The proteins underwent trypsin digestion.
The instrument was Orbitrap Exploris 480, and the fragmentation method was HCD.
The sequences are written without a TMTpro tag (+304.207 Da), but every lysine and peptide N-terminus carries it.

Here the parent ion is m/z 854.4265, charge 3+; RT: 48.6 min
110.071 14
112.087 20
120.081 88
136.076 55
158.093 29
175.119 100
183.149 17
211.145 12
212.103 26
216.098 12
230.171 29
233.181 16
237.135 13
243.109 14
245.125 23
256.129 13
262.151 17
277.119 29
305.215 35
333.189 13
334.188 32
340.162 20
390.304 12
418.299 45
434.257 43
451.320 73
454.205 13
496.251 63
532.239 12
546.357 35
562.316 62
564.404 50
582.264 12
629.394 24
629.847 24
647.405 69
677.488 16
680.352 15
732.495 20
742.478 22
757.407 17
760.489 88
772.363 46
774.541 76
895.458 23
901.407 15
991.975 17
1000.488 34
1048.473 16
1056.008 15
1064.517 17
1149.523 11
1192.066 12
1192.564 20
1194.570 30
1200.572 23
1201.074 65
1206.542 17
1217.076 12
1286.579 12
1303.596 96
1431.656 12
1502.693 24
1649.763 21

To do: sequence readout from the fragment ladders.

The neutral mass is 2560.258 Da for the 3+ precursor at m/z 854.4265.

Here is the y series, read from the C-terminus and starting from water plus a proton (19.018):
y1 175.119: +156.101 = R
y2 262.151: +87.032 = S
y3 333.189: +71.038 = A
y4 496.251: +163.062 = Y
y6 772.363: +276.112 = a gap consistent with E + F
y7 901.407: +129.044 = E
y8 1048.473: +147.066 = F
y9 1149.523: +101.050 = T
y10 1206.542: +57.019 = G
y11 1303.596: +97.054 = P
y12 1431.656: +128.060 = Q
y13 1502.693: +71.037 = A
y14 1649.763: +147.070 = F
From the final y ion to the whole peptide (MH+): 911.50 = unidentified residues

b ions: N-terminus first, starting mass one proton (1.007):
b1 434.257: +433.250 = E with the terminal +304.21
b2 562.316: +128.059 = Q

Joining the ladders at b 562.316 and y 1649.763: 350.19 = unidentified residues

So far the sequence reads EQ<gap 350.19>FAQPGTFE<gap 276.112>YASR, with masses in place of the unread parts.

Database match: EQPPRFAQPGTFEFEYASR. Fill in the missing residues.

350.19 Da is PPR, whose residues add up to 350.207.
276.112 Da is FE, whose residues add up to 276.111.
The peptide's calculated mass is 2560.267 Da.

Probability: 99%
Assigned peaks: 112.087 is imm R-NH3, 120.081 is imm F, 136.076 is imm Y, 158.093 is y1-NH3, 175.119 is y1, 245.125 is y2-NH3, 256.129 is internal-PGT, 262.151 is y2, 277.119 is internal-FE, 305.215 is tag ion, 333.189 is y3, 434.257 is b1, 496.251 is y4, 532.239 is internal-PGTFE, 562.316 is b2, 629.847 is b8^2+, 757.407 is b11^2+, 772.363 is y6, 895.458 is b13^2+, 901.407 is y7, 991.975 is y17-NH3^2+, 1000.488 is y17^2+, 1048.473 is y8, 1056.008 is y18-NH3^2+, 1064.517 is y18^2+, 1149.523 is y9, 1206.542 is y10, 1286.579 is y11-NH3, 1303.596 is y11, 1431.656 is y12, 1502.693 is y13, 1649.763 is y14